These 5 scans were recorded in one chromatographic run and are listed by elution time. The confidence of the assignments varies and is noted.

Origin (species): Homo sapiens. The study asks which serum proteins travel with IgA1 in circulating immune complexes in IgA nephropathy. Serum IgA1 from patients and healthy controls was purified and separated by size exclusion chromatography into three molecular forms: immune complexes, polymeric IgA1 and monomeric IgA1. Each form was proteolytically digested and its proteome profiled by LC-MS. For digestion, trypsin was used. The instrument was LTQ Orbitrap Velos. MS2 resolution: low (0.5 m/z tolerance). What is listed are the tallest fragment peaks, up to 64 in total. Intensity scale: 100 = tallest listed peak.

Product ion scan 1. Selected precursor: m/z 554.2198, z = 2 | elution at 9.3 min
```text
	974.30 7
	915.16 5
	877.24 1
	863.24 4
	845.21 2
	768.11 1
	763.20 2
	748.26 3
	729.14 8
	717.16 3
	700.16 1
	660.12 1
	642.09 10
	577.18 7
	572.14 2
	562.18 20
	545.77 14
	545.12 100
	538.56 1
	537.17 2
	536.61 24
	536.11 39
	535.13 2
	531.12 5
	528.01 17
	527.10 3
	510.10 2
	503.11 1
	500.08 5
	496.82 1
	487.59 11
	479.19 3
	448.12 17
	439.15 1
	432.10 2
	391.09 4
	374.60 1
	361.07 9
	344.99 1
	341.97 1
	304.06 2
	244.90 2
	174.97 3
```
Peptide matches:
1. EDDWNSGER | 0.99
Modifications: none
Theoretical neutral mass: 1106.4265 Da
Precursor error: -1.3 ppm
Intensity explained: 58%
Identified fragments:
y1 174.97
b2 244.90
y2 304.06
b3-H2O 341.97
y3 361.07
y4 448.12
b4-H2O 528.01
precursor-H2O++ 545.12
y5 562.18
b5-H2O 642.09
b5 660.12
b6-H2O 729.14
y6 748.26
y7-H2O 845.21
y7 863.24
b8-H2O 915.16

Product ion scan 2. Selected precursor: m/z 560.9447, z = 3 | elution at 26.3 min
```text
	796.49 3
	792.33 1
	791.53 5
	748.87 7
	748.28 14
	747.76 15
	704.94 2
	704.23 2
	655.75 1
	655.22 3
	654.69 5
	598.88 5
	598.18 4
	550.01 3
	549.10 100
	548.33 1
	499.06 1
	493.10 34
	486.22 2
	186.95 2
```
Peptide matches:
1. VSSVLPGCAEPWNHGK | 0.90
Modifications: none
Theoretical neutral mass: 1679.8090 Da
Precursor error: +2.0 ppm
Intensity explained: 31%
Identified fragments:
y14-H2O+++ 493.10
y11++ 598.18
y12++ 654.69
y14++ 747.76
y15++ 791.53
b9-H2O 796.49

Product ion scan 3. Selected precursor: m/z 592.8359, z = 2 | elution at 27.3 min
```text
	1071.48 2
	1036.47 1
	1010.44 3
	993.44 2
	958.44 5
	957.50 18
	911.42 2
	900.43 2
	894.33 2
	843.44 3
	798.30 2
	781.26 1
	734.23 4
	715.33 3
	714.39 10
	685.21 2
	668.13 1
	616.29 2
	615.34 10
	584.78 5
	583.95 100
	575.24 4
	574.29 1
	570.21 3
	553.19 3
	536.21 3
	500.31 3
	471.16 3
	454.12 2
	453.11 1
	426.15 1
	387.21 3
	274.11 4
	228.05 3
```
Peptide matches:
1. VQSRVPTLER | 0.45
Identified fragments:
b2 228.05
b4-NH3 454.12
b4 471.16
y4-H2O 500.31
b5-NH3 553.19
b5 570.21
precursor-H2O++ 583.95
y5 615.34
y5 13C 616.29
y6 714.39
y6 13C 715.33
y8 957.50
y8 13C 958.44
b9-NH3 993.44
b9 1010.44

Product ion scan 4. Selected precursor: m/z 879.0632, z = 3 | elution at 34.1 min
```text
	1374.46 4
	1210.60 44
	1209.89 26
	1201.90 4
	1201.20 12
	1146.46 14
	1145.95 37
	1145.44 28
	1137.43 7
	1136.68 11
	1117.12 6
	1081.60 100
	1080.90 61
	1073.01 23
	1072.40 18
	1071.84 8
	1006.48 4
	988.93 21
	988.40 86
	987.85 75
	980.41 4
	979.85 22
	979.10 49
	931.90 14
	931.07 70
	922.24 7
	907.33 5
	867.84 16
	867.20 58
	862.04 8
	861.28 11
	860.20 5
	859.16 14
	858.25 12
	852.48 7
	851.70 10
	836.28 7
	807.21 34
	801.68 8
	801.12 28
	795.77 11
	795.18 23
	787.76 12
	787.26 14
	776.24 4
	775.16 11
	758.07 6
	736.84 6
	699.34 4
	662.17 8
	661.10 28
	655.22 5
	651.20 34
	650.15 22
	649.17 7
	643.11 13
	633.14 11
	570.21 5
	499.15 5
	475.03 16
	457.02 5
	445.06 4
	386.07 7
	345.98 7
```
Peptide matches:
1. SEEEWNTGETYTCVVAHEALPNR | 0.99
Modifications: none
Theoretical neutral mass: 2634.1656 Da
Precursor error: +0.8 ppm
Intensity explained: 45%
Identified fragments:
b3 345.98
y3 386.07
b4-H2O 457.02
b4 475.03
y4 499.15
y5 570.21
b5-H2O 643.11
b5 661.10
b5 13C 662.17
y6 699.34
y13++ 736.84
b6 775.16
b6 13C 776.24
y14++ 787.26
y21+++ 807.21
y7 836.28
y15++ 851.70
b7-H2O 858.25
y8 907.33
y17++ 931.07
y18-H2O++ 979.10
y18++ 988.40
y9 1006.48
y19++ 1080.90
y20-H2O++ 1136.68
y20++ 1145.95
y21-H2O++ 1201.20
y21++ 1209.89

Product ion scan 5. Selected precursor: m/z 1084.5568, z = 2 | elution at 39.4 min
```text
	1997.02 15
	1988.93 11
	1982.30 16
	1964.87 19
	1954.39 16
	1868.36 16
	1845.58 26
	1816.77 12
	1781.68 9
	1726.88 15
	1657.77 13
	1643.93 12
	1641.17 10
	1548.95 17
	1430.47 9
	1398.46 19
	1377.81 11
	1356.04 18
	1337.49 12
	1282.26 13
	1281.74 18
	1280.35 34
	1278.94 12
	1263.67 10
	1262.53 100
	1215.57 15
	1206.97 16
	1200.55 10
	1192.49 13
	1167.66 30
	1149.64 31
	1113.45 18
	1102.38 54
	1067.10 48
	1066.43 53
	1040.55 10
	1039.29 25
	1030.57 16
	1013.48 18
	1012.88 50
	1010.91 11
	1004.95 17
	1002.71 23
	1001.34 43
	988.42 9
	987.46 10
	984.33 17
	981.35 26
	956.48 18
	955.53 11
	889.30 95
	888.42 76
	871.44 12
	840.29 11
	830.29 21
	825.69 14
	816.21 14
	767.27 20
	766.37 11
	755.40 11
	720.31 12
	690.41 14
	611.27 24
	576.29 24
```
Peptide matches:
1. GDLYTTSSQLTLPATQCLAGK | 0.90
Modifications: none
Theoretical neutral mass: 2167.0831 Da
Precursor error: +7.4 ppm
Intensity explained: 34%
Identified fragments:
y7 720.31
y9-NH3 871.44
y9 888.42
y10 1001.34
b10 1066.43
y11 1102.38
b11 1167.66
y12 1215.57
b12-H2O 1262.53
b12-H2O 13C 1263.67
b12 1280.35
b13 1377.81
y14 or b14-H2O 1430.47
b19 1964.87